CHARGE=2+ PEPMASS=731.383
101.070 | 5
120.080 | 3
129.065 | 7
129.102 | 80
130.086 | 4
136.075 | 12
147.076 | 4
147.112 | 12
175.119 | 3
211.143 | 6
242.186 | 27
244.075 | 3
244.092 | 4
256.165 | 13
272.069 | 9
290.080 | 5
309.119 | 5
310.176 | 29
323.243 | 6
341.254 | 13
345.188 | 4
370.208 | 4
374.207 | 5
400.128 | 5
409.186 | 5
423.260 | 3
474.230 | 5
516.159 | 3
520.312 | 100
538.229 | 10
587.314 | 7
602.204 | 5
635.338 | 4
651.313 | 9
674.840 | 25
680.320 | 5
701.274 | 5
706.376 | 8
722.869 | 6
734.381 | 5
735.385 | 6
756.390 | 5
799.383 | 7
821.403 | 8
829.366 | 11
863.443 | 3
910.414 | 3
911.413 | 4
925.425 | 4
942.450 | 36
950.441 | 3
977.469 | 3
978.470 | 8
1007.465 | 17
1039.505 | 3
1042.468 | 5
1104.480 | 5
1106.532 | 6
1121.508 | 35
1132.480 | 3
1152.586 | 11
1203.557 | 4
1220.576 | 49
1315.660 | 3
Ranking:
1) IKVNGEDADPLYK: 99%
Modifications: none; Chemical formula: C65H104N16O22; Share of listed intensity explained: 73%; Precursor neutral mass: 1460.751 Da
What each peak is:
101.070 | 5 unassigned
120.080 | 3 unassigned
129.065 | 7 unassigned
129.102 | 80 y1-H2O
130.086 | 4 y1-NH3
136.075 | 12 imm. Y
147.076 | 4 unassigned
147.112 | 12 y1
175.119 | 3 unassigned
211.143 | 6 int PL
242.186 | 27 b2
244.075 | 3 unassigned
244.092 | 4 unassigned
256.165 | 13 unassigned
272.069 | 9 unassigned
290.080 | 5 unassigned
309.119 | 5 unassigned
310.176 | 29 y2
323.243 | 6 b3-H2O
341.254 | 13 b3
345.188 | 4 unassigned
370.208 | 4 unassigned
374.207 | 5 int PLY
400.128 | 5 unassigned
409.186 | 5 unassigned
423.260 | 3 y3
474.230 | 5 unassigned
516.159 | 3 unassigned
520.312 | 100 y4
538.229 | 10 unassigned
587.314 | 7 unassigned
602.204 | 5 unassigned
635.338 | 4 y5
651.313 | 9 unassigned
674.840 | 25 y12++
680.320 | 5 unassigned
701.274 | 5 unassigned
706.376 | 8 y6
722.869 | 6 precursor-NH3++
734.381 | 5 unassigned
735.385 | 6 unassigned
756.390 | 5 b7
799.383 | 7 unassigned
821.403 | 8 y7
829.366 | 11 unassigned
863.443 | 3 unassigned
910.414 | 3 unassigned
911.413 | 4 unassigned
925.425 | 4 b9-NH3
942.450 | 36 b9
950.441 | 3 y8
977.469 | 3 unassigned
978.470 | 8 unassigned
1007.465 | 17 y9
1039.505 | 3 b10
1042.468 | 5 unassigned
1104.480 | 5 y10-NH3
1106.532 | 6 unassigned
1121.508 | 35 y10
1132.480 | 3 unassigned
1152.586 | 11 b11
1203.557 | 4 y11-NH3
1220.576 | 49 y11
1315.660 | 3 b12

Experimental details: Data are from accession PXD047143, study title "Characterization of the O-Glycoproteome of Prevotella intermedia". The sample was sourced from Prevotella intermedia ATCC 25611 = DSM 20706. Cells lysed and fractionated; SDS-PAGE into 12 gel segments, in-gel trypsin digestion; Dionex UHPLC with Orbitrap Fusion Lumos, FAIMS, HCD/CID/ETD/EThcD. Digestion: trypsin. What were the spectra measured on? Orbitrap Fusion Lumos.